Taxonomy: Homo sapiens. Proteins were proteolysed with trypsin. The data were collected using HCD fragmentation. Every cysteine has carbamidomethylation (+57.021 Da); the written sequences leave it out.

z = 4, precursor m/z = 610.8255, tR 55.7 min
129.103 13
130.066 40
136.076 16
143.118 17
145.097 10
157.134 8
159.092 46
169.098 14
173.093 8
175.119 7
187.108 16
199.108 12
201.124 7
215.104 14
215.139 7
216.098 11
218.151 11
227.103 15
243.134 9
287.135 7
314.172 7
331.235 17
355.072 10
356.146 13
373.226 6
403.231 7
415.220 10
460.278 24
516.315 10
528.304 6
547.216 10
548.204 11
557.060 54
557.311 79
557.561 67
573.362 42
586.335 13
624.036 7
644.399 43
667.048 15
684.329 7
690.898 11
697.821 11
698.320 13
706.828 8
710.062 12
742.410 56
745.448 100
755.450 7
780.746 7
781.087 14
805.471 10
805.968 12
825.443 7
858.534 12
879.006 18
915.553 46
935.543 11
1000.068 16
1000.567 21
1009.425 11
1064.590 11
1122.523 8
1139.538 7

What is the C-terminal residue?
Residue: lysine (K).

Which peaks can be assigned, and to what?
218.151 y2 +AK, 331.235 y3 +L, 460.278 y4 +E, 573.362 y5 +I, 644.399 y6 +A, 745.448 y7 +T, 373.226 y7 2+, 858.534 y8 +I, 915.553 y9 +G, 216.098 b2 +QS, 287.135 b3 +A, 1139.538 b10, 706.828 b12 2+ +WS, 129.103 y1-H2O, 201.124 y2-NH3, 547.216 b5-H2O, 548.204 b5-NH3, 1009.425 b9-NH3, 1122.523 b10-NH3, 697.821 b12-H2O 2+, 698.320 b12-NH3 2+, 145.097 int(TA-CO), 173.093 int(TA), 215.139 int(IT), 243.134 int(IE), 314.172 int(AIE), 415.220 int(TAIE), 136.076 imm(Y), 159.092 imm(W)

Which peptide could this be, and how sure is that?
QSAYDFKADIWSLGITAIELAK
Match probability: 0.99
Could also be: none

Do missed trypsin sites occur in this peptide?
It contains 1, located after K7.

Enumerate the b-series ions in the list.
b2, b3, b10 and b12.

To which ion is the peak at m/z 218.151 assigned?
mz=218.151; ion=y2; description=the last 2 residues (AK), charge 1+

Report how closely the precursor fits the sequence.
Calculation gives m/z 610.8244, hence an error of +1.8 ppm.